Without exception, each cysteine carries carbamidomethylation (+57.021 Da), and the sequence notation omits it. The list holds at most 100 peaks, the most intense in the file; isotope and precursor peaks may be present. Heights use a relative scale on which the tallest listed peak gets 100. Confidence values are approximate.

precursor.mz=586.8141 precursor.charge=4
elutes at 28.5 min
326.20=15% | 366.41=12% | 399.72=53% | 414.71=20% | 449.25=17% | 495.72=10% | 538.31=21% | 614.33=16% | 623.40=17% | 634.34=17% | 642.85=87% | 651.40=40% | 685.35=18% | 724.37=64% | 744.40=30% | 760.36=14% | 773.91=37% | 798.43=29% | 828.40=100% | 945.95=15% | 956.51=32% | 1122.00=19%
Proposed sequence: LNRPGIM(ox)VYGGTIKPGHFQDK
Conf.: probable, 90%
Modified residues: oxidation on M7; Elemental formula: C105H166N30O29S; Matched intensity: 85%; Bond coverage: 9 of 20; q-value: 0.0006; Order not shown by the fragments: N2-G5, G11-I13, P15-K21
Marked peaks: [(326.20, "b6^2+"), (399.72, "b7^2+"), (414.71, "y7^2+"), (449.25, "b8^2+"), (538.31, "b5"), (614.33, "y11^2+"), (634.34, "y12-NH3^2+"), (642.85, "y12^2+"), (651.40, "b6"), (724.37, "y13^2+"), (744.40, "y20^3+"), (773.91, "y14^2+"), (798.43, "b7"), (828.40, "y7"), (956.51, "y8")]

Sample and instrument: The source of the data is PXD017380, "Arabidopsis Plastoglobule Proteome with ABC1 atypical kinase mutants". The analysed material came from Arabidopsis thaliana. Digestion enzyme: trypsin. Tandem mass spectra were obtained on Q Exactive.